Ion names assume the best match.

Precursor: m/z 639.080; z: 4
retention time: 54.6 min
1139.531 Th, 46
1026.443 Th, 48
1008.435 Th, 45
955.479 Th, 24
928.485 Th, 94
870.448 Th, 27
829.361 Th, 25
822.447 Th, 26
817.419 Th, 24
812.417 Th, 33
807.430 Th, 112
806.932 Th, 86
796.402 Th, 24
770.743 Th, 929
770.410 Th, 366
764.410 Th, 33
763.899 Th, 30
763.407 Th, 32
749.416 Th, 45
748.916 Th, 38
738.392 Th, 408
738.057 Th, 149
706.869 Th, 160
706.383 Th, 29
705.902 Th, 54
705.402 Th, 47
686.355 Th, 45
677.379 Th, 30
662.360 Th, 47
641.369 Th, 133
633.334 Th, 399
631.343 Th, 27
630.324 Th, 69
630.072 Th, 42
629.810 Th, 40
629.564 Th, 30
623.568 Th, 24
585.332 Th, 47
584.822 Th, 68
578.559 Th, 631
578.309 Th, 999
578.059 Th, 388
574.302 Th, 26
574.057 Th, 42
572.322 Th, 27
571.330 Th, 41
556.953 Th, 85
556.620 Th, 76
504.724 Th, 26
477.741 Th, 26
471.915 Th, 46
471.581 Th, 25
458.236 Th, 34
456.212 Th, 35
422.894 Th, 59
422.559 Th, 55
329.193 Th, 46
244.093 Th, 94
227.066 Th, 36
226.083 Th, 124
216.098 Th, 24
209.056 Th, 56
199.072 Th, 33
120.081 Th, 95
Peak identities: 329.193 [y6 2+]; 584.822 [y10 2+]; 641.369 [y11 2+]; 705.402 [y12 2+]; 748.916 [y13 2+]; 822.447 [y14 2+]; 928.485 [y16 2+]; 738.057 [y19 3+]; 770.410 [y20 3+]; 578.059 [y20 4+]; 244.093 [b2]; 556.953 [b14 3+]; 456.212 [y4-NH3]; 226.083 [b2-H2O]; 227.066 [b2-NH3]; 216.098 [a2]; 120.081 [imm. F]; 578.309 [y20 4+ isotope]; 578.559 [y20 4+ 2nd isotope]; 705.902 [y12 2+ isotope]; 738.392 [y19 3+ isotope]; 749.416 [y13 2+ isotope]; 770.743 [y20 3+ isotope]
ID: ENPPMKPDFSQLQRNILASNPR isolated at M+1 (confidence 90%)
Modified residues: none | Chemical formula: C110H178N34O34S | Calculated mass: 2551.2965 Da | Explained intensity: 70% | Bonds covered: 10 of 21 | Source protein: Histone chaperone ASF1B (ASF1B, Q9NVP2) | Protein positions: 124-145 | Organism: Homo sapiens | Measured neutral mass: 2552.291 Da (M+1 peak) | Order taken from the database: E1-N2, P4-K6, P7-D8, Q13-R14, N15-I16, L17-R22

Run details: The sample material stems from Homo sapiens. Protease: trypsin. Frag. method: HCD.